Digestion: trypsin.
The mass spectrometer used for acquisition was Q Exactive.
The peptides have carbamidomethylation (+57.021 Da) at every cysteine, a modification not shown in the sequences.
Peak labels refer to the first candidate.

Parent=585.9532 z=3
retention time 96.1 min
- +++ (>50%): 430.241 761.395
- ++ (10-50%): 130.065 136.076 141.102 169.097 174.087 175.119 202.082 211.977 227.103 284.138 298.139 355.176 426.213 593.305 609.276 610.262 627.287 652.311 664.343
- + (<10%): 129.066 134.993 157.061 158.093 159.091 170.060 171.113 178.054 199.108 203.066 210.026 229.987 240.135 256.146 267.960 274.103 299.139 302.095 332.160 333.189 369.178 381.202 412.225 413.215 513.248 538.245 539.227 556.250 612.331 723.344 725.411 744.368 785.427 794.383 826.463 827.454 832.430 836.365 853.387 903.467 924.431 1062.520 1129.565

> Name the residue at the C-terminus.
R = arginine.

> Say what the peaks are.
  136.076 imm. Y
  141.102 internal AP-CO
  158.093 y1-NH3
  159.091 imm. W
  169.097 internal AP
  174.087 a2
  175.119 y1
  199.108 internal PE-CO
  202.082 b2
  227.103 internal PE
  240.135 internal AAP
  256.146 internal PW-CO
  284.138 internal PW
  298.139 internal APE
  299.139 b3
  332.160 internal PAY
  333.189 y3
  355.176 internal PWA
  369.178 internal AAPE
  381.202 y7(2+)
  413.215 y4-NH3
  426.213 internal PWAA
  430.241 y4
  538.245 b5-H2O
  539.227 b5-NH3
  556.250 b5
  593.305 y5
  609.276 b6-H2O
  610.262 b6-NH3
  627.287 b6
  652.311 internal PWAAPE
  664.343 y6
  744.368 y7-NH3
  761.395 y7
  832.430 y8
  836.365 b8-NH3
  853.387 b8
  903.467 y9
  924.431 b9
  1129.565 y11

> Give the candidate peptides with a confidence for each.
#1 NSPWAAPEAAPAYPSAR: secure